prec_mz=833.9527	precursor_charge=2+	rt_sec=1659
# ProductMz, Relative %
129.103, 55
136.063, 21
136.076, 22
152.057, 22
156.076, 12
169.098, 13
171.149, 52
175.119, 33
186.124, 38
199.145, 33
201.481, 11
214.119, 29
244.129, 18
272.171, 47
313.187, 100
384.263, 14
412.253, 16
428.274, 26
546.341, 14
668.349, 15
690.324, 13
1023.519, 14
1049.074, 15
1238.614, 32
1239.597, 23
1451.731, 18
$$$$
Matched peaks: y_1 175.119; y_2 272.171; y_3 428.274; b_2 199.145; b_3 313.187; b_4 412.253; y_5-NH3 668.349; y_10-NH3 1238.614; y_12-NH3 1451.731; a_2 171.149; a_4 384.263; internal VN-CO 186.124; internal VN 214.119
Best hit: VVNVSQQQVQERPR (0.90)
Mods: none
Molecular formula: C69H119N25O23
Precursor error: -0.1 ppm
Intensity explained: 64%
Bond coverage: 6 of 13
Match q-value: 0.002
From protein: 40S ribosomal protein S17 (Aud_001004, A0A8H3SAC1)
Peptide ends: one end was not made by the enzyme

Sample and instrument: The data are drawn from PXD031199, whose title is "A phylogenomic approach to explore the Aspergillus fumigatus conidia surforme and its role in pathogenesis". Experimental condition: material: conidial surface peptides (trypsin shaving); medium: potato dextrose agar. The sample was digested using trypsin. Acquired on Q Exactive HF.